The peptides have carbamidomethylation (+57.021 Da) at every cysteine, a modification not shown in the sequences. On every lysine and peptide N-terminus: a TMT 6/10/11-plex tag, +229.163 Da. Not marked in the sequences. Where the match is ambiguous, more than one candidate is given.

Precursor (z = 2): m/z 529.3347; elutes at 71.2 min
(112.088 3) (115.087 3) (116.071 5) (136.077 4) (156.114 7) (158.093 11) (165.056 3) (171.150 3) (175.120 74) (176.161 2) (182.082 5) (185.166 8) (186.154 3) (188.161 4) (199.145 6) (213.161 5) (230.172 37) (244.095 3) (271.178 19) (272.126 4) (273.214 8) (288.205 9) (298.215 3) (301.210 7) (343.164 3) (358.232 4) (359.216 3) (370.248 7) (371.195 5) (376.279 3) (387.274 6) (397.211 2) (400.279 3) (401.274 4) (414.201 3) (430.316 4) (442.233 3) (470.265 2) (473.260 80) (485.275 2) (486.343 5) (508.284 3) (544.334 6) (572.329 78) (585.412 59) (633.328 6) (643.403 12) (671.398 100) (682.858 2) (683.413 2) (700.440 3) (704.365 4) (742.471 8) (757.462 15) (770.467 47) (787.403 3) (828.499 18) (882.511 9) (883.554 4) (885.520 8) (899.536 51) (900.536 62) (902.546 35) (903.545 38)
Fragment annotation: 175.120 -> y_1 +R, 288.205 -> y_2 +I, 387.274 -> y_3 +V, 486.343 -> y_4 +V, 585.412 -> y_5 +V, 700.440 -> y_6 +D, 757.462 -> y_7 +G, 301.210 -> b_1 +A, 358.232 -> b_2 +G, 473.260 -> b_3 +D, 572.329 -> b_4 +V, 671.398 -> b_5 +V, 770.467 -> b_6 +V, 883.554 -> b_7 +I, 158.093 -> y_1-NH3, 271.178 -> y_2-NH3, 370.248 -> y_3-NH3, 683.413 -> y_6-NH3, 273.214 -> a_1, 544.334 -> a_4, 643.403 -> a_5, 742.471 -> a_6, 171.150 -> int VV-CO, 185.166 -> int VI-CO, 199.145 -> int VV, 213.161 -> int VI, 272.126 -> int GDV, 298.215 -> int VVV, 371.195 -> int GDVV, 112.088 -> Imm-R-NH3, 230.172 -> whole tag
Top hit: AGDVVVIR [99%]
Elemental formula: C44[13C]4H85N12[15N]O13 | Cleavages seen: 7 of 7 | Neutral mass: 1056.655 Da | Order not shown by the fragments: none

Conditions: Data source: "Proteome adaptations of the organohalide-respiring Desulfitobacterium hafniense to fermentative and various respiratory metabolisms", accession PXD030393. Source species: Desulfitobacterium hafniense DCB-2. Desulfitobacterium hafniense strain DCB-2 was grown in six conditions (pyruvate fermentation and five respiratory combinations of electron donors: pyruvate, lactate, H2; and acceptors: fumarate, the organohalide 3-chloro-4-hydroxyphenylacetate) to identify proteins linked to each energy metabolism. Triplicate cultures (18 samples) were split over two TMT10plex sets with a pooled bridge channel, each set fractionated into 12 OFF-Gel fractions. Recorded for this sample: strain: DCB-2; material: cells; extract: OFF-Gel peptide fraction; fraction: 07. The sample was digested using trypsin. Acquisition: HCD on Orbitrap Fusion Lumos.